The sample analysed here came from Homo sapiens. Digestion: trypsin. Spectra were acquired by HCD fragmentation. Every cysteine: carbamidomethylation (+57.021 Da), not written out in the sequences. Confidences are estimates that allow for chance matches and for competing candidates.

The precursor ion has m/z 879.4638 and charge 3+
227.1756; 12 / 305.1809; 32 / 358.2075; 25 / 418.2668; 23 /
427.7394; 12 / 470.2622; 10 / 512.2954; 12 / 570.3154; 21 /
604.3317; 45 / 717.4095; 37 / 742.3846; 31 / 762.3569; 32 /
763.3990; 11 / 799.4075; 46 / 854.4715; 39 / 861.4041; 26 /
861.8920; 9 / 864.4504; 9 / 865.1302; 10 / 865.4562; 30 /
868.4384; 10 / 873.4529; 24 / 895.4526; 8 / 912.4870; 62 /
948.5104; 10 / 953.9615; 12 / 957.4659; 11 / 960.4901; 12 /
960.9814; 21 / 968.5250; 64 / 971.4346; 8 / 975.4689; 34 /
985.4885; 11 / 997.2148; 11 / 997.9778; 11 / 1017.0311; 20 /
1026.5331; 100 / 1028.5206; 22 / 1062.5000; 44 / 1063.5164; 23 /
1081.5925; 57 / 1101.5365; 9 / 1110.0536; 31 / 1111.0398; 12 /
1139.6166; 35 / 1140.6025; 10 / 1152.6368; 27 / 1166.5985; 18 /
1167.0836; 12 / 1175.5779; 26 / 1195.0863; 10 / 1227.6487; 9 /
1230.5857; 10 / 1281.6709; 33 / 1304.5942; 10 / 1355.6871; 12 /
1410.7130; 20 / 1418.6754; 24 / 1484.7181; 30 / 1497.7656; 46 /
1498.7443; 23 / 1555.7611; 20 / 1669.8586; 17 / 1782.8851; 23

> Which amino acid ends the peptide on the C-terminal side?
K, that is, lysine.

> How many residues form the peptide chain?
24 amino acid residues.

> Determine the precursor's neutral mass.
(m/z − 1.00728) × 3 = 2635.370 Da.

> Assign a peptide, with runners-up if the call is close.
{"(carb)-IRAQTEGINISEEALNHLGEIGTK": 0.99}

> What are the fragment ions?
{"305.1809": "y3", "418.2668": "y4", "427.7394": "y8^2", "512.2954": "b4", "570.3154": "b10^2", "604.3317": "y6", "717.4095": "y7", "742.3846": "b6", "799.4075": "b7", "854.4715": "y8", "873.4529": "precursor-18^3", "895.4526": "b8-17", "912.4870": "b8", "960.4901": "b17^2", "968.5250": "y9", "1017.0311": "b18^2", "1026.5331": "b9", "1081.5925": "y10", "1101.5365": "b20-17^2", "1110.0536": "b20^2", "1139.6166": "b10", "1152.6368": "y11", "1166.5985": "b21^2", "1195.0863": "b22^2", "1281.6709": "y12", "1355.6871": "b12", "1410.7130": "y13", "1484.7181": "b13", "1497.7656": "y14", "1555.7611": "b14", "1782.8851": "b16"}